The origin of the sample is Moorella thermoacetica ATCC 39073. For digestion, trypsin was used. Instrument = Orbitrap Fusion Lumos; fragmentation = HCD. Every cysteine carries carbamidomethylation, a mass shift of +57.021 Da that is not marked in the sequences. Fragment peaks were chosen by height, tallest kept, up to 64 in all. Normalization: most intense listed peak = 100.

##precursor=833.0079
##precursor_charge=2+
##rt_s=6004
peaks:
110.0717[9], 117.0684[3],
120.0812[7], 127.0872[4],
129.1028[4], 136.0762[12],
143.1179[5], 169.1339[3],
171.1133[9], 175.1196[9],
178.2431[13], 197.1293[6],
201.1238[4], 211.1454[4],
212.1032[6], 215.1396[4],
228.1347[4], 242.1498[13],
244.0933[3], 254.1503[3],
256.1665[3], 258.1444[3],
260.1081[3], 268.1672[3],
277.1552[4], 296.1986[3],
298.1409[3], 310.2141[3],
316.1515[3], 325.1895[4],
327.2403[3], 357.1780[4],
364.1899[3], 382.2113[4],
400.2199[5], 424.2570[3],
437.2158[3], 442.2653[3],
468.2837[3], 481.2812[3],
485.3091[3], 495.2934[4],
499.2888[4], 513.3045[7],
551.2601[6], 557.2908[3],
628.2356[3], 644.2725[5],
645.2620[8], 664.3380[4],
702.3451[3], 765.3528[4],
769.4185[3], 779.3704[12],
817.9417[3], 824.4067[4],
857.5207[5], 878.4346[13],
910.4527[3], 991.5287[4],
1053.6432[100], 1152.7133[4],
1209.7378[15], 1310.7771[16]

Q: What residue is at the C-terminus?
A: Arginine, i.e. R.

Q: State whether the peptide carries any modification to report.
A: Modifications to report: none.

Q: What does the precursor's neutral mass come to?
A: 1664.001 Da, i.e. (m/z − 1.00728) × 2.

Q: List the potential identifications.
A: VAALTGVPVATIVNLAR (prob. 99%)

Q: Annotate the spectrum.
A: 143.1179 = a2 | 169.1339 = int(VP-CO) | 171.1133 = b2 | 175.1196 = y1 | 197.1293 = int(VP) | 215.1396 = int(LT) | 228.1347 = int(NL) | 242.1498 = b3 | 254.1503 = int(GVP) | 256.1665 = int(AAL) | 258.1444 = int(TGV) | 268.1672 = int(PVA) | 296.1986 = int(VPV) | 485.3091 = a6 | 495.2934 = b6-H2O | 513.3045 = b6 | 857.5207 = y8 | 1053.6432 = y10 | 1152.7133 = y11 | 1209.7378 = y12 | 1310.7771 = y13

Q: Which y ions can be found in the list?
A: y1, y8, y10, y11, y12 and y13.

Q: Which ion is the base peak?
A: That's y10 at m/z 1053.6432, in other words the last 10 residues (PVATIVNLAR), charge 1+.